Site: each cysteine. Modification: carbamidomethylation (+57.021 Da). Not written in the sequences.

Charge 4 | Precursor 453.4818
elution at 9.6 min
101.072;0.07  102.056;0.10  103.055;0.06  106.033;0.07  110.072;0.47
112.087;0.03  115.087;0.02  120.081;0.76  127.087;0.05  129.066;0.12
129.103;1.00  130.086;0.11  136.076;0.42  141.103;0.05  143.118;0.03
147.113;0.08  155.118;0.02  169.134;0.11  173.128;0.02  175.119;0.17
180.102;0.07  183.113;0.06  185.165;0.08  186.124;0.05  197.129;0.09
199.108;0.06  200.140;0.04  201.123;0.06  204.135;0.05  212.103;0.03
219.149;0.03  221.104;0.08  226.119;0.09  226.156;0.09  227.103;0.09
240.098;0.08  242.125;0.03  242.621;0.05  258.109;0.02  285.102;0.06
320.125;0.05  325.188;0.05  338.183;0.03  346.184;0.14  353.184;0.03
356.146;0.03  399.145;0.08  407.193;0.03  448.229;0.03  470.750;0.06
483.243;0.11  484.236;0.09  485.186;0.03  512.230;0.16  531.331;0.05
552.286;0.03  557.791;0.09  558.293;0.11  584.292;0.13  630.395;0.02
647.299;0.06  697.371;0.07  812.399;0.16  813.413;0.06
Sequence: M(ox)HNIPVYKDITHGNR
P(correct): 99%
PTMs: oxidation on M1
Elemental formula: C78H123N25O23S
Theoretical neutral mass: 1809.8944 Da
Precursor error: +2.0 ppm
Protein: Large ribosomal subunit protein mL49 (MRPL49, Q13405)
Location: 91-105
Taxon: Homo sapiens
Measured neutral mass: 1809.898 Da
Identified fragments:
Imm-H	110.072
Imm-Y	136.076
y(1)	175.119
b(4)	512.230
y(7)	812.399
y(3)	346.184
y(5)	584.292
y(4)	483.243
a(4)	484.236
b(3)	399.145
b(2)-CH4SO	221.104
y(6)	697.371
b(2)	285.102
y(8)^2	470.750
int NIP	325.188
y(9)^2	552.286
Imm-R-NH3	112.087
b(4)-CH4SO	448.229
int YKD	407.193
y(4)^2	242.125

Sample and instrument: Sampled organism(s): Homo sapiens. Recorded for this sample: strain: HUVEC (primary human umbilical vein endothelial cells); material: endothelial cells; treatment: interleukin 1-beta; extract: cytoplasmic fraction; method: Q Exactive, data-dependent acquisition, label-free. The protein sample was treated with trypsin for digestion. Precursor fragmentation: HCD.